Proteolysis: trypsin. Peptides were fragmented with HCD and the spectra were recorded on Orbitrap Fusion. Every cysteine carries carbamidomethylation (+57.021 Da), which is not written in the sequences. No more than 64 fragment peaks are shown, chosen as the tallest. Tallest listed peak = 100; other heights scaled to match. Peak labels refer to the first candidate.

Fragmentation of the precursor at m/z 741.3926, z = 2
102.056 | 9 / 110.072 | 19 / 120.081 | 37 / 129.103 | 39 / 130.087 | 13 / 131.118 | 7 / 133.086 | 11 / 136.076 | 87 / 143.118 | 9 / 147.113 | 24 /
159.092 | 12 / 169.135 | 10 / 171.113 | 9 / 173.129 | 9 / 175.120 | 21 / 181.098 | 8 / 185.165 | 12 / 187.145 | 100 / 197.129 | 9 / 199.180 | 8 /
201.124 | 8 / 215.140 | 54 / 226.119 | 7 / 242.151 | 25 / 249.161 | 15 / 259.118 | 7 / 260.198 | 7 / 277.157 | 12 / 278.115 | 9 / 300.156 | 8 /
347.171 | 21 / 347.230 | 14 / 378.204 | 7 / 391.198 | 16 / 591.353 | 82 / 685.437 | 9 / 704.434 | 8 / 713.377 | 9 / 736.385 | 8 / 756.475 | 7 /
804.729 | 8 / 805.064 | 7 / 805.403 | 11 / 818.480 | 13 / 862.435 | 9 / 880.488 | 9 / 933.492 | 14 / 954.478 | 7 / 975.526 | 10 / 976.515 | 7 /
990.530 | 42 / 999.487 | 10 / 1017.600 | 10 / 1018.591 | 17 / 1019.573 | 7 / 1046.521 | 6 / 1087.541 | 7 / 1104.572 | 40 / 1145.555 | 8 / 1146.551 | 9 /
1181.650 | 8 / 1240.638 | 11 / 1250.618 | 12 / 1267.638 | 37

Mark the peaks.
imm. F at 120.081; y1-H2O at 129.103; y1-NH3 at 130.087; imm. Y at 136.076; y1 at 147.113; internal SL-CO at 173.129; a2 at 187.145; b2-H2O at 197.129; internal SL at 201.124; b2 at 215.140; internal LY-CO at 249.161; y2 at 260.198; internal LY at 277.157; internal YN at 278.115; y3 at 347.230; b3 at 378.204; internal LYN at 391.198; y5 at 591.353; y6 at 704.434; y7 at 818.480; y9 at 990.530; y10-NH3 at 1087.541; y10 at 1104.572; y11-NH3 at 1250.618; y11 at 1267.638

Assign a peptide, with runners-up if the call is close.
TLYNGDNLPFSLK
Est. probability: 99%

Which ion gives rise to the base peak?
The ion a2 accounts for m/z 187.145: the first 2 residues (TL), charge 1+, minus CO.